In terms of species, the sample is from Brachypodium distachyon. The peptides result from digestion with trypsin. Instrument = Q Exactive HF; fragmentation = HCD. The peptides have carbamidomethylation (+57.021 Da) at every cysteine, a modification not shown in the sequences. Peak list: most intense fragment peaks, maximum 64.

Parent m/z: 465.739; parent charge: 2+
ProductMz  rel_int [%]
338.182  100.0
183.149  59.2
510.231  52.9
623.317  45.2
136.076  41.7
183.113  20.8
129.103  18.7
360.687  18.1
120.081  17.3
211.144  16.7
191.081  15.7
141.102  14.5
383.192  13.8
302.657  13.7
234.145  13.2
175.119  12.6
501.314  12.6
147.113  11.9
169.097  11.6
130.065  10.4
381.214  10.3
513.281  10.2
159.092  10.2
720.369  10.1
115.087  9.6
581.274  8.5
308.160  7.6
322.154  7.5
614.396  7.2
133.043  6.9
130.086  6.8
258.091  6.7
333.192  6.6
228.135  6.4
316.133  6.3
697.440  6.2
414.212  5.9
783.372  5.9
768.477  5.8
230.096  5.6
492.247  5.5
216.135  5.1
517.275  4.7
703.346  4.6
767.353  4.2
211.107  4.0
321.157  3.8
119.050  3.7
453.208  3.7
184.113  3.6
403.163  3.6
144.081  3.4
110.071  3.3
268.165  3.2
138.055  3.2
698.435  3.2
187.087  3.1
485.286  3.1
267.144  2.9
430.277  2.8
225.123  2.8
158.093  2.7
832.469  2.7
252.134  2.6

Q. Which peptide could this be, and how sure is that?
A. [Gln->pyro-Glu]-QVPLGDYR - confident

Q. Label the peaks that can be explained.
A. 136.076 -> immonium Y; 158.093 -> y1-NH3; 175.119 -> y1; 183.113 -> a2; 183.149 -> int PL-CO; 211.107 -> b2; 211.144 -> int PL; 268.165 -> int PLG; 308.160 -> b3; 321.157 -> y2-NH3; 338.182 -> y2; 360.687 -> y6 2+; 383.192 -> int PLGD; 453.208 -> y3; 510.231 -> y4; 623.317 -> y5; 703.346 -> y6-NH3; 720.369 -> y6